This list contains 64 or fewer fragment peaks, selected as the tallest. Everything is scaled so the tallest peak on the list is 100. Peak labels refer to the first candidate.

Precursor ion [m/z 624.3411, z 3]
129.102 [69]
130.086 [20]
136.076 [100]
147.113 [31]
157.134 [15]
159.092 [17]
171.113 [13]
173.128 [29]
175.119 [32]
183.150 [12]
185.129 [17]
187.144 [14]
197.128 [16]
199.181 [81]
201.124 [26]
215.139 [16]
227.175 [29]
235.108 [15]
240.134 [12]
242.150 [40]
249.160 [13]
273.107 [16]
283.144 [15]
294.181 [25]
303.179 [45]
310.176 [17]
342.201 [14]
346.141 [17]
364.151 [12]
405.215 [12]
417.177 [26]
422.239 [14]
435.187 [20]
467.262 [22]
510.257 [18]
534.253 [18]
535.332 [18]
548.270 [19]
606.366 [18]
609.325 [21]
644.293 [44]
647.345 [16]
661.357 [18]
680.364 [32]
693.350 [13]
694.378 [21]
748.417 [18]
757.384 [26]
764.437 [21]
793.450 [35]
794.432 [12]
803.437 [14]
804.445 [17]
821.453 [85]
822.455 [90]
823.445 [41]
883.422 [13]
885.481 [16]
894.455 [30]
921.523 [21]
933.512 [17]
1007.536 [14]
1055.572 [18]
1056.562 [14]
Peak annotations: y1 (147.113); y2 (310.176); y4 (510.257); y5 (609.325); y6 (680.364); y7 (793.450); y9 (1055.572); y1-H2O (129.102); y1-NH3 (130.086); immonium Y (136.076)
Possible peptides: {"MTITQLQYVLAVAEYK": 0.90}
Monoisotopic mass: 1869.9910 Da; Mass error: +5.6 ppm; Share of listed intensity explained: 22%; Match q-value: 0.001; Precursor neutral mass: 1870.001 Da
Looks chimeric with: LIDFTAVSTVGGTALQFK (3+), giving b2 (227.175); y2 (294.181); b3 (342.201); y3 (422.239); y5 (606.366); b6 (661.357); y8 (821.453)

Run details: Organism: Maribacter sp. MAR_2009_72. Sample details: strain: MAR_2009_72 (DSM 29384); material: cells; medium: HaHa_100V with 0.3 g/L casamino acids; treatment: galactose; dose: 2 g/L; time: harvest at OD600 0.25. Enzymatic digestion was performed using trypsin. For these measurements the instrument was Q Exactive HF and fragmentation was done by HCD.